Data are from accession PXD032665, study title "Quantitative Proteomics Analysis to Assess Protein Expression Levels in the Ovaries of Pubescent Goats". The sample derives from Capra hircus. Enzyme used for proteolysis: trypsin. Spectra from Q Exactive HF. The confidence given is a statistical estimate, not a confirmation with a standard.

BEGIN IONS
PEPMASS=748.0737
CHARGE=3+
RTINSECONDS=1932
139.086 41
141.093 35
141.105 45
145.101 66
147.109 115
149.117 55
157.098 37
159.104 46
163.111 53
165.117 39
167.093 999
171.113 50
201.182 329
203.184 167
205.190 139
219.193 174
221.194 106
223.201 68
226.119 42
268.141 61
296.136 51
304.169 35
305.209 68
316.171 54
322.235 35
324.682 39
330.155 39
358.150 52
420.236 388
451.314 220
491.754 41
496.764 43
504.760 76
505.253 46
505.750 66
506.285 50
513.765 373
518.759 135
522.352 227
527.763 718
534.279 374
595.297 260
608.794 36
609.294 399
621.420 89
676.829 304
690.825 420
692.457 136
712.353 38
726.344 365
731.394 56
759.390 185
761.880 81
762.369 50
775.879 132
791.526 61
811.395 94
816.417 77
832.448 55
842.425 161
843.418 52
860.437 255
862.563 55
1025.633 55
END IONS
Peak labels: 451.314 is y1+ +K(+304.21), 522.352 is y2+ +A, 621.420 is y3+ +V, 692.457 is y4+ +A, 791.526 is y5+ +V, 862.563 is y6+ +A, 1025.633 is y7+ +Y, 420.236 is b1+ +(+304.21)-D, 534.279 is b2+ +N, 759.390 is b4+ +PQ, 860.437 is b5+ +T, 527.763 is b6++ +H(+57.02), 609.294 is b7++ +Y, 690.825 is b8++ +Y, 726.344 is b9++ +A, 775.879 is b10++ +V, 811.395 is b11++ +A, 842.425 is b5-H2O+, 843.418 is b5-NH3+, 518.759 is b6-H2O++, 506.285 is a2+, 731.394 is a4+, 832.448 is a5+, 171.113 is AV internal, 226.119 is PQ internal, 268.141 is TH(+57.02)-CO internal, 296.136 is TH(+57.02) internal, 330.155 is H(+57.02)Y-CO internal, 358.150 is H(+57.02)Y internal, 305.209 is tag ion
Candidate: (+304.21)-DNPQTH(+57.02)YYAVAVAK(+304.21)
How sure: 0.90
Modifications: an iTRAQ 8-plex tag on the N-terminus, carbamidomethylation on H6 and an iTRAQ 8-plex tag on K14
Chemical formula: C87[13C]14H156N26[15N]2O29
Theoretical neutral mass: 2241.2003 Da
Mass error: -0.5 ppm
Explained intensity: 55%
Bond coverage: 12 of 13
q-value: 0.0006
Protein match: Serotransferrin (TF, A0A452FJF9)
Residues: 107-120
Precursor neutral mass: 2241.199 Da
Residues the ladder does not order: P3-Q4